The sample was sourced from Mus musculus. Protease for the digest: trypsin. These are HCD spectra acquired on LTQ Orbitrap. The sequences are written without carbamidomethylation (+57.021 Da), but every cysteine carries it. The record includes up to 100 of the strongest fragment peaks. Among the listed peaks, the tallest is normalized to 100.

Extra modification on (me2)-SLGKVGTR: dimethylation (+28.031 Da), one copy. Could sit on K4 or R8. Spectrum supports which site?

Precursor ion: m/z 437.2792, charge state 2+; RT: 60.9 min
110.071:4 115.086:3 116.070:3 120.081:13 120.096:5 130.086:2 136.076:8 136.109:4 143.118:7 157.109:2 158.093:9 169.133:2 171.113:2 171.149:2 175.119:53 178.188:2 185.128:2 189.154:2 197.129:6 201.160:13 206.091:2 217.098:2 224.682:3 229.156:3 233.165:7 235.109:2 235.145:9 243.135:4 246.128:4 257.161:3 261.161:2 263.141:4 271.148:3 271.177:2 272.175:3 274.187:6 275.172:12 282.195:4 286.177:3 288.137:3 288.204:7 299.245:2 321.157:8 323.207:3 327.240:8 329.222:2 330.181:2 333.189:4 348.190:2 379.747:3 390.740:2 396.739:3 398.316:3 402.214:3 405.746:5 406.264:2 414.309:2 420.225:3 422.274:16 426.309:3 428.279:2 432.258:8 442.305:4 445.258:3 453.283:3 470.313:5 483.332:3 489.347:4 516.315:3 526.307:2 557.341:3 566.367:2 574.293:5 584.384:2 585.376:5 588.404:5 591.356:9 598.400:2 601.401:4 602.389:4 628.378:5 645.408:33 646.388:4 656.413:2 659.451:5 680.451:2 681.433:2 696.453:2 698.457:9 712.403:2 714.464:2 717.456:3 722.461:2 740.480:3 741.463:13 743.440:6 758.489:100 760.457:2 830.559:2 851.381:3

Take y1 at 175.119, y4 at 432.258 and b4 at 442.305: this evidence fits K4 and not R8. The modification is located at K4, i.e. (me2)-SLGK(me2)VGTR.

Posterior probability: 90%
Assignments:
- y1, 175.119
- y3, 333.189
- y4, 432.258
- y6, 645.408
- y6++, 323.207
- y7, 758.489
- y7++, 379.747
- b1, 116.070
- b2, 229.156
- b3, 286.177
- b4, 442.305
- b6, 598.400
- y1-H2O, 157.109
- y1-NH3, 158.093
- y6-NH3, 628.378
- y7-H2O, 740.480
- y7-NH3, 741.463
- b7-H2O, 681.433
- a2, 201.160
- a4, 414.309
- prec-H2O++, 428.279
- int. LG-CO, 143.118
- int. LG, 171.113
- int. LGK(me2), 327.240
- int. LGK(me2)V, 426.309